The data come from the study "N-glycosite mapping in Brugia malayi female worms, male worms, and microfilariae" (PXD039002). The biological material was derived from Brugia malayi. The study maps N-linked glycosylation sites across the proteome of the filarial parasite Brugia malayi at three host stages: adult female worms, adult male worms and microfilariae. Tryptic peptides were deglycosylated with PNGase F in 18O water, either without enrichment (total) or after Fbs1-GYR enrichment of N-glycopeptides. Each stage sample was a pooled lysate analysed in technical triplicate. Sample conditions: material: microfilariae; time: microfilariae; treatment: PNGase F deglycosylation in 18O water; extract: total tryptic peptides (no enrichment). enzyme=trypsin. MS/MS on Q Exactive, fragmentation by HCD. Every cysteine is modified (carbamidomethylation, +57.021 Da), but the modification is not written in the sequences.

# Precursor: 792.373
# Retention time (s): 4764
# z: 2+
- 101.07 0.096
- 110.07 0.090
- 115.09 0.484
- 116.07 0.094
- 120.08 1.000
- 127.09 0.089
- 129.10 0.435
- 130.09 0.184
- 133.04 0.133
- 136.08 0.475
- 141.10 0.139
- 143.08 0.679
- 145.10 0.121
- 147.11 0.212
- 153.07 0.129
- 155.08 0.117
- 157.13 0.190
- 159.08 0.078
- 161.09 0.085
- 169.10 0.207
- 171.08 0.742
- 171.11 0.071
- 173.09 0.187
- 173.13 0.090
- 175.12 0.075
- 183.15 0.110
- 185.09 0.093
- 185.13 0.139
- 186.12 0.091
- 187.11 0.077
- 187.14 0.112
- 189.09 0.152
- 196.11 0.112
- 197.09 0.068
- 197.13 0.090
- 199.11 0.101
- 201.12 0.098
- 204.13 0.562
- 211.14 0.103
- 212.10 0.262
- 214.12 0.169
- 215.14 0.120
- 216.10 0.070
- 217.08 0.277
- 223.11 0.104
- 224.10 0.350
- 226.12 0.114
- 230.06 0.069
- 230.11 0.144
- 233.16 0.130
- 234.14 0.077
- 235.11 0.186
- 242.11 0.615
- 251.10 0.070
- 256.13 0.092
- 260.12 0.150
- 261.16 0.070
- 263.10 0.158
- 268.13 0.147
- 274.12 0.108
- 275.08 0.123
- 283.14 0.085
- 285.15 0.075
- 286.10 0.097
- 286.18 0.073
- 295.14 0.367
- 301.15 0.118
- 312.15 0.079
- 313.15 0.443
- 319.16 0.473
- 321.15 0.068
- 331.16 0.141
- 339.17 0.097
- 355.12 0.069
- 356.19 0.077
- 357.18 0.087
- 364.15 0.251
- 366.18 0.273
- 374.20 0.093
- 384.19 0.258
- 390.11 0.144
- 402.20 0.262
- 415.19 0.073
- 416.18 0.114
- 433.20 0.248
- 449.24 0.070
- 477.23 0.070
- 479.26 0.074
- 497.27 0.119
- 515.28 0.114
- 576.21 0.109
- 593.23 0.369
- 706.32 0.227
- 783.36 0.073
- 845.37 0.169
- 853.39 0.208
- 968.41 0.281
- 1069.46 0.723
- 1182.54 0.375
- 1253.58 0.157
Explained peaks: 147.11: y1 +K; 204.13: y2 +G; 319.16: y3 +N[Deamidated]; 433.20: y4 +N; 593.23: y5 +C; 706.32: y6 +L; 853.39: y7 +F; 968.41: y8 +D; 1069.46: y9 +T; 1182.54: y10 +I; 1253.58: y11 +A; 143.08: b2 +AA; 230.11: b3 +S; 331.16: b4 +T; 402.20: b5 +A; 515.28: b6 +I; 129.10: y1-H2O; 130.09: y1-NH3; 186.12: y2-H2O; 187.11: y2-NH3; 301.15: y3-H2O; 415.19: y4-H2O; 416.18: y4-NH3; 576.21: y5-NH3; 212.10: b3-H2O; 313.15: b4-H2O; 384.19: b5-H2O; 497.27: b6-H2O; 115.09: a2; 374.20: a5; 783.36: prec-H2O(2+); 145.10: int TA-CO; 155.08: int TA-H2O; 157.13: int AI-CO; 159.08: int AS; 161.09: int ST-CO; 171.08: int ST-H2O; 173.09: int TA; 185.13: int AI; 187.14: int IT-CO; 189.09: int ST; 197.13: int IT-H2O; 215.14: int IT; 217.08: int TD; 233.16: int FL-CO; 235.11: int DF-CO; 242.11: int AST-H2O; 260.12: int AST; 261.16: int FL; 263.10: int DF; 274.12: int LC; 275.08: int CN; 286.18: int TAI; 364.15: int TDF; 390.11: int CNN[Deamidated]; 477.23: int ITDF; 120.08: Imm-F; 133.04: Imm-C(cam)
Proposed peptide: AASTAITDFLCNN[Deamidated]GK
Conf.: 0.99
Alternatives: none in contention
Modifications: deamidation on N13 | Matched intensity: 73% | Bond coverage: 13 of 14 | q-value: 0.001 | Precursor neutral mass: 1582.731 Da